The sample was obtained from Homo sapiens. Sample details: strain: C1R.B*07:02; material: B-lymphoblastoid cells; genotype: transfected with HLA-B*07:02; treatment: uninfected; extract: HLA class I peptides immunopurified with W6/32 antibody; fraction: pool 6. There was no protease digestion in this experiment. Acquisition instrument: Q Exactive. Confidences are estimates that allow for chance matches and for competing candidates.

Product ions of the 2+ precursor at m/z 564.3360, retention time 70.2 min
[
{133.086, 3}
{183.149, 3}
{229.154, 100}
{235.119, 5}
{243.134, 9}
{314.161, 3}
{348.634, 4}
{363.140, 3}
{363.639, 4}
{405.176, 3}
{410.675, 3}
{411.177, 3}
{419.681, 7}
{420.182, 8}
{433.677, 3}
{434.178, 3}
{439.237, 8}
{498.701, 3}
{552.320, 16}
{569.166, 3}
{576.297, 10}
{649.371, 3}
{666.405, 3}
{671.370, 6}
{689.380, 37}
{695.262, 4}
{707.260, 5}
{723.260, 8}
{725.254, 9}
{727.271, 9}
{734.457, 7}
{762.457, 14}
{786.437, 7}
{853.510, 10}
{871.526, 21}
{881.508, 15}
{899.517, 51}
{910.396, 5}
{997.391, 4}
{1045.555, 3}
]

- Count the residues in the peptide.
  Residues: 10.

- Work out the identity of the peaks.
  m/z 229.15: y(2)+
m/z 235.12: b(2)+
m/z 314.16: b(3)-H2O+
m/z 439.24: int PPMI
m/z 552.32: int PPMIL
m/z 576.30: b(5)+
m/z 649.37: int PPMILP
m/z 671.37: b(6)-H2O+
m/z 689.38: b(6)+
m/z 786.44: b(7)+
m/z 871.53: a(8)+
m/z 881.51: b(8)-H2O+
m/z 899.52: b(8)+

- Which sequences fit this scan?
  {"HPPMILPLPL": "near certain"}